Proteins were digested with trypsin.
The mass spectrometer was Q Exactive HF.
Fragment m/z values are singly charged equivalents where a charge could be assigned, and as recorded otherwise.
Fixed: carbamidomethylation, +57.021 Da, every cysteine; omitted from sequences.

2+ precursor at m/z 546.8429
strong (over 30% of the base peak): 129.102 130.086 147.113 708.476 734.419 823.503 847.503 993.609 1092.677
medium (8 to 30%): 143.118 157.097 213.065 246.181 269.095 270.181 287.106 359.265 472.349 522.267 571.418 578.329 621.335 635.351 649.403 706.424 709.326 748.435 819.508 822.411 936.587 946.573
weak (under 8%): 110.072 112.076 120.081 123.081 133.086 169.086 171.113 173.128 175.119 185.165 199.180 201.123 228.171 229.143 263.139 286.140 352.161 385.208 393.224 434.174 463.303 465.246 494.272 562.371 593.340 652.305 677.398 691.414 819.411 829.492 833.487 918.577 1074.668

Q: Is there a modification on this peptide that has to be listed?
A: No, nothing to report.

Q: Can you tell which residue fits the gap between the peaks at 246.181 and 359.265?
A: Taking the difference yields 113.084, in agreement with leucine or isoleucine (L/I), residue mass 113.084.

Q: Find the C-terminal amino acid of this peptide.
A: Lysine, symbol K.

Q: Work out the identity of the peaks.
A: 147.11 is y1; 246.18 is y2; 359.27 is y3; 201.12 is b2; 734.42 is b6; 847.50 is b7; 946.57 is b8; 129.10 is y1-H2O; 130.09 is y1-NH3; 228.17 is y2-H2O; 829.49 is b7-H2O; 173.13 is a2; 706.42 is a6; 819.51 is a7; 918.58 is a8; 1092.68 is precursor

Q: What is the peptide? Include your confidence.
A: TVYRLTLVK (95%)